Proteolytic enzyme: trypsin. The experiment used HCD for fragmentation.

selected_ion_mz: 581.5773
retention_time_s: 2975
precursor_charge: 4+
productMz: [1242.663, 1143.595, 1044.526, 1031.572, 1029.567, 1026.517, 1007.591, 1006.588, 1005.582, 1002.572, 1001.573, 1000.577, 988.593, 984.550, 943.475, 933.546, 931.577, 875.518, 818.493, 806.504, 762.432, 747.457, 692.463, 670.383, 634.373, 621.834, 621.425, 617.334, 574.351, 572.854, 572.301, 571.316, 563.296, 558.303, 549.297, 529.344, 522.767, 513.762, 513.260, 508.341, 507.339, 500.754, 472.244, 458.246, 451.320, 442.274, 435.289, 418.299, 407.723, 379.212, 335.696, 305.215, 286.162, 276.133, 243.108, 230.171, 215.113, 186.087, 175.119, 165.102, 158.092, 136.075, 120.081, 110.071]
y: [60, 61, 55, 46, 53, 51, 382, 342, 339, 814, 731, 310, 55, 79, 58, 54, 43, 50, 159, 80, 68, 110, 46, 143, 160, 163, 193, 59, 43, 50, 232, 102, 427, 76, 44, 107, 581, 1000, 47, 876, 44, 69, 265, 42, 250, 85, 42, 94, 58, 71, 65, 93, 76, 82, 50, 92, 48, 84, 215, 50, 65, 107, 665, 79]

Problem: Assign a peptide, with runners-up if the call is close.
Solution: [TMTpro]-HEVSGETVVFQGGALGK[TMTpro]
ID confidence: 99%
Could also be: none close

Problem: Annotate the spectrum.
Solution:
110.071: Imm-H
120.081: Imm-F
158.092: int QG-CO
186.087: int QG
243.108: int QGG
276.133: int FQ
286.162: b2++
305.215: whole tag
335.696: b3++
379.212: b4++
407.723: b5++
442.274: b1
451.320: y1
472.244: b6++
508.341: y2
513.762: b7-H2O++
522.767: b7++
563.296: b8-H2O++
571.316: b2
572.301: b8++
621.425: y3
621.834: b9++
670.383: b3
692.463: y4
806.504: y6
943.475: b6
1026.517: b7-H2O
1044.526: b7
1143.595: b8
1242.663: b9

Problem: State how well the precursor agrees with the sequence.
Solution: Error in ppm: -1.2 (calculated m/z 581.5780).

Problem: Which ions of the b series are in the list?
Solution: b1, b2, b3, b4, b5, b6, b7, b8 and b9.

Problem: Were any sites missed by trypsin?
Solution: Zero.